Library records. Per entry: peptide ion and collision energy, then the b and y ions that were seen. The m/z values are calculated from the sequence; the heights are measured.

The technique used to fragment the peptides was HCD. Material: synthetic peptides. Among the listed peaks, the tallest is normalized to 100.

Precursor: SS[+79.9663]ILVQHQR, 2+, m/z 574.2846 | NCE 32
175.119	11.0% "y(1)"
255.038	3.0% "b(2)"
284.651	2.0% "y(4)++"
303.178	20.0% "y(2)"
334.185	10.0% "y(5)++"
368.122	3.0% "b(3)"
390.727	19.0% "y(6)++"
440.236	40.0% "y(3)"
447.269	6.0% "y(7)++"
481.206	2.0% "b(4)"
568.295	92.0% "y(4)"
667.363	100.0% "y(5)"
780.448	71.0% "y(6)"
893.532	4.0% "y(7)"

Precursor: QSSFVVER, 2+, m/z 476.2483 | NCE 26
175.119	17.0% "y(1)"
216.098	17.0% "b(2)"
251.653	1.0% "y(4)++"
303.130	2.0% "b(3)"
304.162	27.0% "y(2)"
325.187	6.0% "y(5)++"
368.703	4.0% "y(6)++"
403.230	100.0% "y(3)"
502.298	75.0% "y(4)"
649.367	24.0% "y(5)"
736.399	58.0% "y(6)"
823.431	24.0% "y(7)"

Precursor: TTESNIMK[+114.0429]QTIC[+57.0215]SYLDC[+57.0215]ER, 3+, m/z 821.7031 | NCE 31
175.119	9.0% "y(1)"
203.103	21.0% "b(2)"
304.162	8.0% "y(2)"
332.145	6.0% "b(3)"
419.177	5.0% "b(4)"
464.192	17.0% "y(3)"
533.220	5.0% "b(5)"
551.718	5.0% "y(8)++"
579.219	23.0% "y(4)"
646.304	9.0% "b(6)"
692.303	33.0% "y(5)"
843.882	11.0% "y(12)++"
855.367	29.0% "y(6)"
909.403	21.0% "y(13)++"
942.399	45.0% "y(7)"
1066.482	9.0% "y(16)++"
1102.429	100.0% "y(8)"
1215.513	20.0% "y(9)"
1316.561	18.0% "y(10)"
1444.620	13.0% "y(11)"

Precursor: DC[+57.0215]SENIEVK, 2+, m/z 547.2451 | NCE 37
147.113	62.2% "y(1)"
246.181	82.2% "y(2)"
276.065	44.4% "b(2)"
363.097	4.4% "b(3)"
375.224	44.4% "y(3)"
488.308	28.9% "y(4)"
492.139	4.4% "b(4)"
602.351	40.0% "y(5)"
606.182	2.2% "b(5)"
731.393	31.1% "y(6)"
818.425	100.0% "y(7)"